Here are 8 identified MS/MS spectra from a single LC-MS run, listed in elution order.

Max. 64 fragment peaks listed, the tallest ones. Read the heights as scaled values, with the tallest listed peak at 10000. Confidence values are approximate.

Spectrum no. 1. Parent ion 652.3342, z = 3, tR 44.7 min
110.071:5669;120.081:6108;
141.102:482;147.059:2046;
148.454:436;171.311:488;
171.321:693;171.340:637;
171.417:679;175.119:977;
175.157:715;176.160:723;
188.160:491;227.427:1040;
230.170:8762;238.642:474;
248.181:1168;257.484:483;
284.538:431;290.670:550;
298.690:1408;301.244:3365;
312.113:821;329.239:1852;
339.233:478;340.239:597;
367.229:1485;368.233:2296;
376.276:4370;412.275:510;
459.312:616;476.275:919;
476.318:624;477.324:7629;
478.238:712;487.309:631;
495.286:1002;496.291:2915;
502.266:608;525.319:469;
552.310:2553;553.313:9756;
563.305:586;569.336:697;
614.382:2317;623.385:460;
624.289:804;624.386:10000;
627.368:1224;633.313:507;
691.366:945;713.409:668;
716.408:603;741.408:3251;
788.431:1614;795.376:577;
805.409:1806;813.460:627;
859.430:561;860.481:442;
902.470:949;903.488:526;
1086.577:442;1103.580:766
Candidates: {"[+229.1629]-VM[+15.9949]SQNFTNC[+71.0371]HTK[+229.1629]": "90%"}
Taxon: Homo sapiens
Fragment ions:
m/z 230.170: intact tag
m/z 477.324: y2
m/z 120.081: Imm-F
m/z 110.071: Imm-H
m/z 376.276: y1
m/z 301.244: a1
m/z 741.408: b5-64
m/z 614.382: y3
m/z 329.239: b1
m/z 805.409: b5
m/z 788.431: y4
m/z 298.690: y3-18(2+)
m/z 627.368: b4-64
m/z 902.470: y5
m/z 691.366: b4
m/z 476.275: b2
m/z 459.312: y2-18
m/z 502.266: y6(2+)
m/z 563.305: b3
m/z 412.275: b2-64

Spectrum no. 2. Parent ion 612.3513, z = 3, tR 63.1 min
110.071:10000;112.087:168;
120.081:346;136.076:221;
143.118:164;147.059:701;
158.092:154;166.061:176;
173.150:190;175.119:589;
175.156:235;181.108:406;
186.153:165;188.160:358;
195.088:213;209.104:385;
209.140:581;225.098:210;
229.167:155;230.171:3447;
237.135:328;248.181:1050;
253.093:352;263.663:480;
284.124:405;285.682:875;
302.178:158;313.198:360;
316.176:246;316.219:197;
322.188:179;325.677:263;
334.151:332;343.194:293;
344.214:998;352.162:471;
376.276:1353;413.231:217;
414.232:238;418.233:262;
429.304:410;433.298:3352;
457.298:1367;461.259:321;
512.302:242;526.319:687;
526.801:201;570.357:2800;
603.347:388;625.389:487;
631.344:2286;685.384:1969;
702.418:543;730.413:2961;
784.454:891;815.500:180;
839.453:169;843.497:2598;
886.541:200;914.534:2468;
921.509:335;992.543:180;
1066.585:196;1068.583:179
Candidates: {"[+229.1629]-NIC[+71.0371]VLAHVDHGK[+229.1629]": "90%"}
Taxon: Homo sapiens
Fragment ions:
m/z 110.071: Imm-H
m/z 230.171: intact tag
m/z 433.298: y2
m/z 730.413: b4
m/z 570.357: y3
m/z 843.497: b5
m/z 914.534: b6
m/z 631.344: b3
m/z 685.384: y4
m/z 457.298: b2
m/z 376.276: y1
m/z 344.214: b1
m/z 784.454: y5
m/z 285.682: y3(2+)
m/z 209.140: HV-28 internal
m/z 702.418: a4
m/z 352.162: HVD internal
m/z 429.304: a2
m/z 181.108: AH-28 internal
m/z 603.347: a3
m/z 209.104: AH internal
m/z 253.093: DH internal
m/z 921.509: y6
m/z 237.135: HV internal
m/z 461.259: y6(2+)
m/z 343.194: y4(2+)
m/z 195.088: HG internal
m/z 225.098: DH-28 internal
m/z 886.541: a6
m/z 316.219: a1
m/z 815.500: a5
m/z 992.543: y7
m/z 322.188: LAH internal

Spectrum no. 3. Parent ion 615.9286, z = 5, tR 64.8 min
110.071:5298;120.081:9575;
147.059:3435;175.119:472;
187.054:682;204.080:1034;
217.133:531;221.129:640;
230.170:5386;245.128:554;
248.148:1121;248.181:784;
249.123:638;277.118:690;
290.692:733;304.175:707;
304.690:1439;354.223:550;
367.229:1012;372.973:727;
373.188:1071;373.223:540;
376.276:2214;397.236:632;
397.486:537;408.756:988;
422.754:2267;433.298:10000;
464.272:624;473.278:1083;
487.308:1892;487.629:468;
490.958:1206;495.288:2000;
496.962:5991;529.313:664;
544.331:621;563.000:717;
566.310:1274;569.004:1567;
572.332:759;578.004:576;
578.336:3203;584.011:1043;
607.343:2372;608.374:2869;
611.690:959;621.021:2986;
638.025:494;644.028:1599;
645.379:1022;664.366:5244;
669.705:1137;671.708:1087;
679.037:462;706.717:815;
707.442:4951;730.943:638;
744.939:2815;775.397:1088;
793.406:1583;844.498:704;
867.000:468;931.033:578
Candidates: {"[+229.1629]-HQLVHTGEK[+229.1629]PFQC[+71.0371]TFEGC[+71.0371]GK[+229.1629]": "90%"}
Fragment ions:
m/z 433.298: y2
m/z 120.081: Imm-F
m/z 496.962: b9(3+)
m/z 230.170: intact tag
m/z 110.071: Imm-H
m/z 664.366: y4
m/z 707.442: b4
m/z 578.336: b11(3+)
m/z 621.021: b12(3+)
m/z 608.374: b3
m/z 744.939: b9(2+)
m/z 607.343: y3
m/z 422.754: b5(2+)
m/z 376.276: y1
m/z 495.288: b2
m/z 487.308: EK[+229.1629] internal
m/z 793.406: y5
m/z 304.690: b3(2+)
m/z 566.310: b8(2+)
m/z 248.148: b2(2+)
m/z 775.397: y5-18
m/z 473.278: b6(2+)
m/z 373.188: PFQ internal
m/z 645.379: TGEK[+229.1629] internal
m/z 367.229: b1
m/z 304.175: y3(2+)
m/z 844.498: b5
m/z 277.118: FE internal
m/z 529.313: b10(3+)
m/z 221.129: TF-28 internal
m/z 249.123: TF internal
m/z 464.272: b6-18(2+)
m/z 544.331: GEK[+229.1629] internal
m/z 931.033: b12(2+)
m/z 245.128: PF internal
m/z 354.223: b4(2+)
m/z 217.133: PF-28 internal
m/z 867.000: b11(2+)
m/z 679.037: b13(3+)

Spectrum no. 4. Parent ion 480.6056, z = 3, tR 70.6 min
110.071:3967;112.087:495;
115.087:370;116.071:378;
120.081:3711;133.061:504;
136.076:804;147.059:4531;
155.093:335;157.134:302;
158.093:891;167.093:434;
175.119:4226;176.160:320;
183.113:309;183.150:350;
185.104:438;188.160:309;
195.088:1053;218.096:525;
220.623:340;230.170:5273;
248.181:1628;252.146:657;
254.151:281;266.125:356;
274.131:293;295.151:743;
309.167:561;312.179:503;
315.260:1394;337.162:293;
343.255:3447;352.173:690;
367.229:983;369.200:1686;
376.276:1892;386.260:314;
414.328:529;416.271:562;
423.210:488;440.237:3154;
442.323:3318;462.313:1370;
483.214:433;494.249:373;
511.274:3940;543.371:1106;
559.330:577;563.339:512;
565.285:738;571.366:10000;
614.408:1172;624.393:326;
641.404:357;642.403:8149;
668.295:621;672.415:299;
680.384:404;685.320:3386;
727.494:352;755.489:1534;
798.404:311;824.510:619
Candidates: {"[+229.1629]-LVEALC[+71.0371]AAGHR": "90%"}
Taxon: Homo sapiens
Fragment ions:
m/z 571.366: b3
m/z 642.403: b4
m/z 230.170: intact tag
m/z 175.119: y1
m/z 110.071: Imm-H
m/z 511.274: y5
m/z 343.255: b1
m/z 685.320: y6
m/z 442.323: b2
m/z 440.237: y4
m/z 369.200: y3
m/z 755.489: b5
m/z 315.260: a1
m/z 614.408: a4
m/z 543.371: a3
m/z 195.088: GH internal
m/z 158.093: y1-17
m/z 295.151: y2-17
m/z 352.173: y3-17
m/z 668.295: y6-17
m/z 414.328: a2
m/z 312.179: y2
m/z 112.087: Imm-R-17
m/z 423.210: y4-17
m/z 185.104: y3(2+)
m/z 167.093: GH-28 internal
m/z 494.249: y5-17
m/z 266.125: AGH internal
m/z 727.494: a5
m/z 220.623: y4(2+)
m/z 624.393: b4-18
m/z 798.404: y7
m/z 337.162: AAGH internal

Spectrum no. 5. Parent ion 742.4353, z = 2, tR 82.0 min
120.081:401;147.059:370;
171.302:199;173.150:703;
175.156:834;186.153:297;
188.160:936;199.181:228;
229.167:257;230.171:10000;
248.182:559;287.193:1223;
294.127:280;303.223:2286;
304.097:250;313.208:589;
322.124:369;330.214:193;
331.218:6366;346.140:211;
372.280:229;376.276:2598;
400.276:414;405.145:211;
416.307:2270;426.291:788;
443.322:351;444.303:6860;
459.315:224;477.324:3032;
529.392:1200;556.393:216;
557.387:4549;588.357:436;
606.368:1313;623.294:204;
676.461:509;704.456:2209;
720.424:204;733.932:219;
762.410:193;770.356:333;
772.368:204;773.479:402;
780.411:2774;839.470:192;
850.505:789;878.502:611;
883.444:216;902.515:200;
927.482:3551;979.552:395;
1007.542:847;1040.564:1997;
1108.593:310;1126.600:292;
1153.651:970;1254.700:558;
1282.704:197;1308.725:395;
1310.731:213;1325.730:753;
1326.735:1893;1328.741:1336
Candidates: {"[+229.1629]-TIIFC[+71.0371]ETK[+229.1629]": "90%"}
Taxon: Homo sapiens
Fragment ions:
m/z 230.171: intact tag
m/z 444.303: b2
m/z 331.218: b1
m/z 557.387: b3
m/z 927.482: y5
m/z 477.324: y2
m/z 780.411: y4
m/z 376.276: y1
m/z 303.223: a1
m/z 416.307: a2
m/z 704.456: b4
m/z 1040.564: y6
m/z 606.368: y3
m/z 529.392: a3
m/z 1153.651: y7
m/z 1007.542: b6
m/z 850.505: a5
m/z 426.291: b2-18
m/z 878.502: b5
m/z 676.461: a4
m/z 588.357: y3-18
m/z 120.081: Imm-F
m/z 979.552: a6
m/z 322.124: FC[+71.0371] internal
m/z 1108.593: b7
m/z 294.127: FC[+71.0371]-28 internal
m/z 304.097: C[+71.0371]E internal
m/z 459.315: y2-18
m/z 405.145: C[+71.0371]ET internal
m/z 762.410: y4-18

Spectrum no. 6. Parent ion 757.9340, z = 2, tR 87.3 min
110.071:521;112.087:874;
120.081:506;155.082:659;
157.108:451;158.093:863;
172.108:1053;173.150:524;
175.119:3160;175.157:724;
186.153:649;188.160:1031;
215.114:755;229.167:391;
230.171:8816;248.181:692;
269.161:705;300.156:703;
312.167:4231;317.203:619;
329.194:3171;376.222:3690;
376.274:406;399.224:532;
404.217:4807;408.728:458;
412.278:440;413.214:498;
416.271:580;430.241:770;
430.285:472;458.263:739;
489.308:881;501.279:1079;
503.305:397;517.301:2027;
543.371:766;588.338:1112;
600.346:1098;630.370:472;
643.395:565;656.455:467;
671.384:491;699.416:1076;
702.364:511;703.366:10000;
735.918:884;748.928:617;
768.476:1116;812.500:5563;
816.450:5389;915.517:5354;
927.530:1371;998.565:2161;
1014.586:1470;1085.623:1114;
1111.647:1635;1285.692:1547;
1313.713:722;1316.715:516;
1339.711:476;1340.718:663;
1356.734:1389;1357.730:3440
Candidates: {"[+229.1629]-C[+71.0371]LADIVVATPGR": "90%"}
Taxon: Homo sapiens
Fragment ions:
m/z 703.366: b4
m/z 230.171: intact tag
m/z 812.500: y8
m/z 816.450: b5
m/z 915.517: b6
m/z 404.217: b1
m/z 312.167: y3-17
m/z 376.222: a1
m/z 329.194: y3
m/z 175.119: y1
m/z 998.565: y10
m/z 517.301: b2
m/z 1111.647: y11
m/z 1014.586: b7
m/z 927.530: y9
m/z 1085.623: b8
m/z 588.338: b3
m/z 600.346: y6
m/z 501.279: y5
m/z 699.416: y7
m/z 489.308: a2
m/z 112.087: Imm-R-17
m/z 158.093: y1-17
m/z 430.241: y4
m/z 215.114: y2-17
m/z 300.156: LAD internal
m/z 155.082: PG internal
m/z 748.928: parent-18(2+)
m/z 399.224: ADIV internal
m/z 413.214: y4-17
m/z 157.108: y1-18

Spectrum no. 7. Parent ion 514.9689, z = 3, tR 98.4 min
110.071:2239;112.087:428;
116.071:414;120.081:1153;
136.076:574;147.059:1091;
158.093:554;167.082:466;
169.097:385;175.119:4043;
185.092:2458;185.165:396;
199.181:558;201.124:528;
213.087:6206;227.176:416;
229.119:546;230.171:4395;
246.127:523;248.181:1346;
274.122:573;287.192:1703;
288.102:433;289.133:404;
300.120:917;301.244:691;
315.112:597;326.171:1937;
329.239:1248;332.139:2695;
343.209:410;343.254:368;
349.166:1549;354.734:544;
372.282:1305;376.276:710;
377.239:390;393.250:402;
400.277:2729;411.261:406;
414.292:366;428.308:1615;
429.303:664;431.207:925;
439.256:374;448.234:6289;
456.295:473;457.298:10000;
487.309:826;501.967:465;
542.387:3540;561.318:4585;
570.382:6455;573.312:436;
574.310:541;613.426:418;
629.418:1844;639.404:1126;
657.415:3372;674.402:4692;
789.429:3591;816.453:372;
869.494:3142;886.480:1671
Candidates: {"[+229.1629]-GLGLSPDLIVC[+71.0371]R": "90%"}
Taxon: Homo sapiens
Fragment ions:
m/z 457.298: b3
m/z 570.382: b4
m/z 448.234: y3
m/z 213.087: PD internal
m/z 674.402: y5
m/z 561.318: y4
m/z 230.171: intact tag
m/z 175.119: y1
m/z 789.429: y6
m/z 542.387: a4
m/z 657.415: b5
m/z 869.494: b7
m/z 400.277: b2
m/z 332.139: y2-17
m/z 185.092: SP internal
m/z 326.171: PDL internal
m/z 629.418: a5
m/z 287.192: b1
m/z 886.480: y7
m/z 349.166: y2
m/z 372.282: a2
m/z 639.404: b5-18
m/z 431.207: y3-17
m/z 300.120: SPD internal
m/z 429.303: a3
m/z 274.122: VC[+71.0371] internal
m/z 199.181: LI-28 internal
m/z 158.093: y1-17
m/z 229.119: DL internal
m/z 201.124: LS internal
m/z 246.127: VC[+71.0371]-28 internal
m/z 167.082: SP-18 internal
m/z 112.087: Imm-R-17
m/z 227.176: LI internal
m/z 439.256: PDLI internal

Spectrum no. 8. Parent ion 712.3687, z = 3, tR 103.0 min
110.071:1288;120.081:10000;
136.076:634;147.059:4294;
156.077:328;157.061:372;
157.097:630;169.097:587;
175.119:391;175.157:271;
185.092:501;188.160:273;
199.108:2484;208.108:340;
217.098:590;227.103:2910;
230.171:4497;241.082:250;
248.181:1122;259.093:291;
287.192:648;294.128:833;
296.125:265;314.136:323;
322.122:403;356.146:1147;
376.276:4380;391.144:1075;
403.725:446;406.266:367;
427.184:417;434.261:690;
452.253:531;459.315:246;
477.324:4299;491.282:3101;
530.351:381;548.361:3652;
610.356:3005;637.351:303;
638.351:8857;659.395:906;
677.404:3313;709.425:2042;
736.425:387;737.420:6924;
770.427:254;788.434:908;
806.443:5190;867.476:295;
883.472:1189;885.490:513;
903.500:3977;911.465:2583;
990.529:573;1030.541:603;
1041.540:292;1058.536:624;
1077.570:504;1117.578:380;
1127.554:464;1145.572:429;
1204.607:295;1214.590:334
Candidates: {"[+229.1629]-GFGFVC[+71.0371]FSSPEEATK[+229.1629]": "90%"}
Fragment ions:
m/z 120.081: Imm-F
m/z 638.351: b4
m/z 737.420: b5
m/z 806.443: y5
m/z 230.171: intact tag
m/z 376.276: y1
m/z 477.324: y2
m/z 903.500: y6
m/z 548.361: y3
m/z 677.404: y4
m/z 491.282: b3
m/z 610.356: a4
m/z 227.103: PE internal
m/z 911.465: b6
m/z 199.108: PE-28 internal
m/z 709.425: a5
m/z 883.472: a6
m/z 356.146: PEE internal
m/z 788.434: y5-18
m/z 659.395: y4-18
m/z 294.128: C[+71.0371]F-28 internal
m/z 434.261: b2
m/z 287.192: b1
m/z 157.097: SP-28 internal
m/z 1058.536: b7
m/z 1030.541: a7
m/z 990.529: y7
m/z 452.253: y6(2+)
m/z 885.490: y6-18
m/z 1077.570: y8
m/z 185.092: SP internal
m/z 1127.554: b8-18
m/z 403.725: y5(2+)
m/z 1145.572: b8
m/z 427.184: PEEA internal
m/z 322.122: C[+71.0371]F internal
m/z 530.351: y3-18
m/z 1117.578: a8
m/z 406.266: a2
m/z 1214.590: b9-18
m/z 314.136: SPE internal
m/z 259.093: EE internal
m/z 296.125: SPE-18 internal
m/z 241.082: EE-18 internal
m/z 459.315: y2-18

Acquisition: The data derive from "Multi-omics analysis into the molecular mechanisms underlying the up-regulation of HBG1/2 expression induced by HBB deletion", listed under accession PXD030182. Sampled organism(s): Homo sapiens. Conditions of this sample: strain: HUDEP2; material: cells; mixed conditions: wild type and HBB knockout. Digest: trypsin. Acquired on LTQ Orbitrap with HCD.